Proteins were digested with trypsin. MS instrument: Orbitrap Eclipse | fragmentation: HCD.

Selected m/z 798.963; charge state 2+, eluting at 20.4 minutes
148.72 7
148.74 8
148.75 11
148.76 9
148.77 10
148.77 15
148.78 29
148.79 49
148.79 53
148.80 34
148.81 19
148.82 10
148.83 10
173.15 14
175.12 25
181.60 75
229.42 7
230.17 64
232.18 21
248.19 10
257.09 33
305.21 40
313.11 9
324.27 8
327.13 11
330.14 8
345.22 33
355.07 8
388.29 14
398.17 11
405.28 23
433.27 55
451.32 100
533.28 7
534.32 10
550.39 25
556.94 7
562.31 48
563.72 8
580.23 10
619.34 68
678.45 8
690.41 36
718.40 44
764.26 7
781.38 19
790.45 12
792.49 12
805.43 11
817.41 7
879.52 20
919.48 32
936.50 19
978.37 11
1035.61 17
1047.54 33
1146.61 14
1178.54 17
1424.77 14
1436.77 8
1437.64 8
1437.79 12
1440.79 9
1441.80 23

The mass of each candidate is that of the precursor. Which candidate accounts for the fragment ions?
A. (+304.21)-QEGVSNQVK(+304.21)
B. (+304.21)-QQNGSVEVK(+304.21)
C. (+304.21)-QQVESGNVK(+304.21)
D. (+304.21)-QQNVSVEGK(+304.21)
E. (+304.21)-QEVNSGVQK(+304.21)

Final answer: A, (+304.21)-QEGVSNQVK(+304.21). The counts of b and y ions that match are 14 for A, 5 for B, 5 for C, 3 for D and 7 for E.

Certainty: 0.99
Peak identities: 305.21 is tag ion | 330.14 is int SNQ | 405.28 is a1 | 433.27 is b1 | 451.32 is y1 | 534.32 is a2 | 550.39 is y2 | 562.31 is b2 | 619.34 is b3 | 678.45 is y3 | 690.41 is a4 | 718.40 is b4 | 790.45 is p-NH3 2+ | 792.49 is y4 | 805.43 is b5 | 879.52 is y5 | 919.48 is b6 | 1035.61 is y7 | 1047.54 is b7 | 1146.61 is b8